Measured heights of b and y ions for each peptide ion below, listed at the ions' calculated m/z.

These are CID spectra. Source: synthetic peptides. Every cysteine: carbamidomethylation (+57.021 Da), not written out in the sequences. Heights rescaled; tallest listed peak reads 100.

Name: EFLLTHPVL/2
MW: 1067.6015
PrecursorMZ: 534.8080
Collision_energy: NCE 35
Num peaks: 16
231.170 6 y(2)
277.118 8 b(2)
328.223 17 y(3)
340.211 1 y(6)^2+
390.202 6 b(3)
396.753 17 y(7)^2+
465.282 22 y(4)
469.261 15 b(8)^2+
470.287 7 y(8)^2+
503.286 8 b(4)
566.330 100 y(5)
604.334 2 b(5)
679.414 51 y(6)
741.393 5 b(6)
792.498 20 y(7)
937.514 4 b(8)

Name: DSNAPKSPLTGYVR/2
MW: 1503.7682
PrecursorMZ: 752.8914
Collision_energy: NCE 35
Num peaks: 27
274.187 1 y(2)
317.109 7 b(3)
388.146 13 b(4)
437.251 2 y(3)
485.199 2 b(5)
494.272 7 y(4)
510.795 3 y(9)^2+
534.770 1 b(11)^2+
559.322 52 y(10)^2+
595.320 27 y(5)
613.294 4 b(6)
616.301 2 b(12)^2+
651.862 14 y(12)^2+
665.836 7 b(13)^2+
695.378 88 y(13)^2+
700.326 15 b(7)
708.404 10 y(6)
805.457 70 y(7)
892.489 65 y(8)
910.463 2 b(9)
1011.511 2 b(10)
1020.584 10 y(9)
1117.636 100 y(10)
1188.674 3 y(11)
1231.595 1 b(12)
1302.716 1 y(12)
1330.664 4 b(13)

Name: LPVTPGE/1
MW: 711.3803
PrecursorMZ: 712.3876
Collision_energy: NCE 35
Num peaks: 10
205.082 1 y(2)
211.144 2 b(2)
302.135 48 y(3)
310.213 4 b(3)
403.182 39 y(4)
411.260 100 b(4)
502.251 2 y(5)
508.313 3 b(5)
565.334 8 b(6)
599.304 12 y(6)

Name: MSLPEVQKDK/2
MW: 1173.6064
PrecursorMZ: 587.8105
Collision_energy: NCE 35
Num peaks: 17
219.080 3 b(2)
262.140 2 y(2)
332.164 4 b(3)
390.235 3 y(3)
422.232 26 y(7)^2+
478.774 31 y(8)^2+
518.293 4 y(4)
522.290 10 y(9)^2+
558.259 2 b(5)
617.362 6 y(5)
746.404 5 y(6)
785.386 2 b(7)
843.457 100 y(7)
913.481 2 b(8)
956.541 5 y(8)
1028.508 7 b(9)
1043.573 5 y(9)